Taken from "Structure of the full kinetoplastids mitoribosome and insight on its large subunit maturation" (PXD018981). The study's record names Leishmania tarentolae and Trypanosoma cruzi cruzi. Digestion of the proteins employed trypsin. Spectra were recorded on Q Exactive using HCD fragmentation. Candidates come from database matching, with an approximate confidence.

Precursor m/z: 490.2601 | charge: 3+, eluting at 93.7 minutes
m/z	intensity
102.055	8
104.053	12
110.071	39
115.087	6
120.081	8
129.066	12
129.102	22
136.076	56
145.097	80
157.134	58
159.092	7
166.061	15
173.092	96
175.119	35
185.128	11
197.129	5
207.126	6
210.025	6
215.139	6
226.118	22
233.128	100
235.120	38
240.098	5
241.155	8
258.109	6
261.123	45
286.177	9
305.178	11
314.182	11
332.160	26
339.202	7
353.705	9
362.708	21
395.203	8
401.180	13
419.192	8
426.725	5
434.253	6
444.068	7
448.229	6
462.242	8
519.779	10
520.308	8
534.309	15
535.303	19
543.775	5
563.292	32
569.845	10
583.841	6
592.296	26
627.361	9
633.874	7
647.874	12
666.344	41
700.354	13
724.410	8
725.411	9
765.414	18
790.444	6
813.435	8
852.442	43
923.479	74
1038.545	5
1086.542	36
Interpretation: TAIPYASVMTMKR, 0.99
PTMs: none
Chemical formula: C64H109N17O18S2
Theoretical neutral mass: 1467.7578 Da
Precursor mass error: +0.5 ppm
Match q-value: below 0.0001
Source protein: Ribosomal protein L22p/L17e (LtaPh_2208300, A0A640KFR6)
Position in protein: 247-259
Measured neutral mass: 1467.758 Da
Peak assignments:
int PY-CO	233.13
b2	173.09
a2	145.10
y8	923.48
int AI-CO	157.13
imm Y	136.08
int PY	261.12
y7	852.44
y5	666.34
y9	1086.54
y1	175.12
int PYA	332.16
y10²⁺	592.30
y4	535.30
y6	765.41
imm M	104.05
int AI	185.13
b3	286.18
y8²⁺	462.24
int PYAS	419.19
y10³⁺	395.20
y3	434.25
y7²⁺	426.73
y9²⁺	543.78